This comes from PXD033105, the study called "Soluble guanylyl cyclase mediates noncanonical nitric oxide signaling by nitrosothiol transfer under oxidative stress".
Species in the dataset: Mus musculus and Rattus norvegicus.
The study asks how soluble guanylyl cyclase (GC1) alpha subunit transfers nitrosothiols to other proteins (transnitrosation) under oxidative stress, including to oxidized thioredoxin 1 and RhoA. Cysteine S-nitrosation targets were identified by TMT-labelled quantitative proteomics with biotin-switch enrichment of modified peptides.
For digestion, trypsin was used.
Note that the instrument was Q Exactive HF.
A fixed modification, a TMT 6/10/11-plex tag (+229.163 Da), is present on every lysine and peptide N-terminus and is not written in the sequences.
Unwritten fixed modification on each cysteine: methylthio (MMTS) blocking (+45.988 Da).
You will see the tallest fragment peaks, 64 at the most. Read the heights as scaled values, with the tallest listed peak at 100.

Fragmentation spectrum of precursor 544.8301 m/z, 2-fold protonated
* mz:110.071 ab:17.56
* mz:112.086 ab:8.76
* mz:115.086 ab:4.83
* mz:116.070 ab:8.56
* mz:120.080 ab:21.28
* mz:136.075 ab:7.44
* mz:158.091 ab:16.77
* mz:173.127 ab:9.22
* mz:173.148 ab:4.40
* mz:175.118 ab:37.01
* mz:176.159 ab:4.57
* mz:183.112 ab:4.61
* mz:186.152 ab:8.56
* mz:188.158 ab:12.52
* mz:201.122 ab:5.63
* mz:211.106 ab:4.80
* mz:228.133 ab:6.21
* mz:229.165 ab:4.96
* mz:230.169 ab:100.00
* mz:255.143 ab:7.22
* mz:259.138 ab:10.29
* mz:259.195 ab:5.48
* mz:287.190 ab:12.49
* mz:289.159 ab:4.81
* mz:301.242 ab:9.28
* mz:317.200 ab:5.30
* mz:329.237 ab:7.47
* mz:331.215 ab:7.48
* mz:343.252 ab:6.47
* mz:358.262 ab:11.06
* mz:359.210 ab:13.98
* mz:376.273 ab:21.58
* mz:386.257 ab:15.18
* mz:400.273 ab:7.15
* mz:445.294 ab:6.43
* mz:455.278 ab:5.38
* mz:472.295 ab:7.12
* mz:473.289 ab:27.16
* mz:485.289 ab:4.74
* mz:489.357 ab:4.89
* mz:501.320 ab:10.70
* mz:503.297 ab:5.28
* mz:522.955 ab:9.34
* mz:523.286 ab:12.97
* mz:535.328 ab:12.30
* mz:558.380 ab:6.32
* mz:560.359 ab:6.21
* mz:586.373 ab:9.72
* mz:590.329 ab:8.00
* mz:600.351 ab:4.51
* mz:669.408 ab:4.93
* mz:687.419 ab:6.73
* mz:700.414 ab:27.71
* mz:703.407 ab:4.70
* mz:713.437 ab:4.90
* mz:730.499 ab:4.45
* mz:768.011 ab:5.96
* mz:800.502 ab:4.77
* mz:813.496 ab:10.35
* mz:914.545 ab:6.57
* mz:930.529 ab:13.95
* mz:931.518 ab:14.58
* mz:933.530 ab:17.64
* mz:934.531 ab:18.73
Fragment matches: 112.086 (imm(R-NH3)) | 158.091 (y1-NH3+) | 175.118 (y1+) | 230.169 (intact tag) | 259.138 (y2-NH3+) | 259.195 (a1+) | 287.190 (b1+) | 358.262 (a2+) | 386.257 (b2+) | 445.294 (a3+) | 455.278 (b3-H2O+) | 473.289 (b3+) | 558.380 (a4+) | 586.373 (b4+) | 700.414 (b5+) | 703.407 (y6+) | 813.496 (b6+) | 914.545 (b7+)
ID: GVSLNLTR 99%
Modifications: only the fixed ones | Molecular formula: C44[13C]4H86N13[15N]O14 | Explained intensity: 45% | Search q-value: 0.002 | Order taken from the database: none